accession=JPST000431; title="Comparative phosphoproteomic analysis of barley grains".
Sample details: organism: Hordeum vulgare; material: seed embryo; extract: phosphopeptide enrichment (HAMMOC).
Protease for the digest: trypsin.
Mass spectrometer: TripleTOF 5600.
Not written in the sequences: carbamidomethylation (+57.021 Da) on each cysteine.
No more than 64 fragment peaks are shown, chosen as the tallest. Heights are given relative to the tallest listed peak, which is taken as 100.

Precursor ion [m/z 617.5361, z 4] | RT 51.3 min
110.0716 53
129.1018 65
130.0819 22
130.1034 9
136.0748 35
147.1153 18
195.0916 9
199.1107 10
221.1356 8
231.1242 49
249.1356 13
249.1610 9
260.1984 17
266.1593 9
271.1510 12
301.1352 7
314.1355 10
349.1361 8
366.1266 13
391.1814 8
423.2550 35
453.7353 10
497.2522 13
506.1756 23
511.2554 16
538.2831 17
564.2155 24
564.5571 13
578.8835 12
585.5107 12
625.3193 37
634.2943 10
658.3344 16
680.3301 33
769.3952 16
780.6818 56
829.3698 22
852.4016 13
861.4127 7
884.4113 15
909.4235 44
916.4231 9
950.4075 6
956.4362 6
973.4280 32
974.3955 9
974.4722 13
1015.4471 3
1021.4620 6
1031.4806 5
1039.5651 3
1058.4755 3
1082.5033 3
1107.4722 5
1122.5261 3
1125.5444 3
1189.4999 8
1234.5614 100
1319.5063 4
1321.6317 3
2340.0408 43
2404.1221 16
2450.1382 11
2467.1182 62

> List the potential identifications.
KHGGRPESGKDESEGSGM(ox)SDYLK
P(correct): 0.99
Other possibilities: none

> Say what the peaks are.
110.0716  imm H
129.1018  y1-H2O+
130.1034  y1-H2O+ isotope
136.0748  imm Y
147.1153  y1+
249.1356  b2-NH3+
260.1984  y2+
266.1593  b2+
271.1510  GGR internal
314.1355  PES internal
366.1266  SDY internal
423.2550  y3+
453.7353  b9++
538.2831  y4+
585.5107  y22++++
625.3193  y5+
829.3698  y7+
909.4235  y9-CH4SO+
916.4231  y8+
973.4280  y9+
1189.4999  y11+
2467.1182  prec+